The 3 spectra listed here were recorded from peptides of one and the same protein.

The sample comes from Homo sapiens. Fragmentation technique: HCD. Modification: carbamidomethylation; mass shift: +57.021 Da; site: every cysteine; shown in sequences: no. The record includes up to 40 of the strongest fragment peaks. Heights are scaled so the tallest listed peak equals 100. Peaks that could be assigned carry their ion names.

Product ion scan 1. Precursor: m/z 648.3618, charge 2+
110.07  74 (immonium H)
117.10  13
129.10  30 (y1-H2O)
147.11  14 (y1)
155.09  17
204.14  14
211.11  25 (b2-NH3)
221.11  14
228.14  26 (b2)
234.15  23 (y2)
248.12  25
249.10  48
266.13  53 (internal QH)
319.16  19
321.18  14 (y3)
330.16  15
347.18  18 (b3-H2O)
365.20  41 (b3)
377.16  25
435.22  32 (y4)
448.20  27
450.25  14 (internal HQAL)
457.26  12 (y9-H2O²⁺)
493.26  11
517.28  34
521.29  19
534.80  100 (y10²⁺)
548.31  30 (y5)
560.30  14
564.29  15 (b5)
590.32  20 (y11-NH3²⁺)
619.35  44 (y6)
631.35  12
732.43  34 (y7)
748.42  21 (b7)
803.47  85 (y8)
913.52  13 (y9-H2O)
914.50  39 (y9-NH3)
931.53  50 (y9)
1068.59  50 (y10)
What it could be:
1. VQHQALALNSSK (0.99)

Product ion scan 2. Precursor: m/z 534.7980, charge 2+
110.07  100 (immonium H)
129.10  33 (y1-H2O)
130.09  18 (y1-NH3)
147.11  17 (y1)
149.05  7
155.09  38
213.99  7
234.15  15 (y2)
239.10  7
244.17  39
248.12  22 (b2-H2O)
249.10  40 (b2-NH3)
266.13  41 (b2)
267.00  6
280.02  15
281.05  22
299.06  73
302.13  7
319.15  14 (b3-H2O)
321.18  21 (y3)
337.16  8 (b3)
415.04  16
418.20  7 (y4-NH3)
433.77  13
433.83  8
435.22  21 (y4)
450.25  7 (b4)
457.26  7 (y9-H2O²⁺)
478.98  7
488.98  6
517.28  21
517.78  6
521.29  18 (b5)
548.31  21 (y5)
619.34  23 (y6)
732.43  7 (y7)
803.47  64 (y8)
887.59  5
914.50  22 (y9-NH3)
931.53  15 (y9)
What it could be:
1. HQALALNSSK (0.99)

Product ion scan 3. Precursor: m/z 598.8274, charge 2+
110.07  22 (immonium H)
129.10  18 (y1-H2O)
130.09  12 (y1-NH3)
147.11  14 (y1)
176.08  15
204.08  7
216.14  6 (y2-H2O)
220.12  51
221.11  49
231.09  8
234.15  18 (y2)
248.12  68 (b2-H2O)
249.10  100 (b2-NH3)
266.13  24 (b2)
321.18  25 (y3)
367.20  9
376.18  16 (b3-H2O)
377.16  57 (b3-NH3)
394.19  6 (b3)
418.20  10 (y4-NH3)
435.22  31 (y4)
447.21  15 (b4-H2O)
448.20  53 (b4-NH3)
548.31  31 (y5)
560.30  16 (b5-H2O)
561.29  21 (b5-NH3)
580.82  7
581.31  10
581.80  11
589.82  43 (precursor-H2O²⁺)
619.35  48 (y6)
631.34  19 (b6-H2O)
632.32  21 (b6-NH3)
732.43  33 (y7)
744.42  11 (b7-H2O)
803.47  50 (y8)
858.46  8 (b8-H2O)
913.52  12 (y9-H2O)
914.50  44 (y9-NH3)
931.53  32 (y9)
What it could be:
1. QHQALALNSSK (0.99)

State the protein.
RAD52 motif-containing protein 1 (RDM1, Q8NG50).

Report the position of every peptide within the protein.
VQHQALALNSSK (102-113), QHQALALNSSK (103-113), HQALALNSSK (104-113).

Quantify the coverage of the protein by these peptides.
12 of its 284 residues (4%).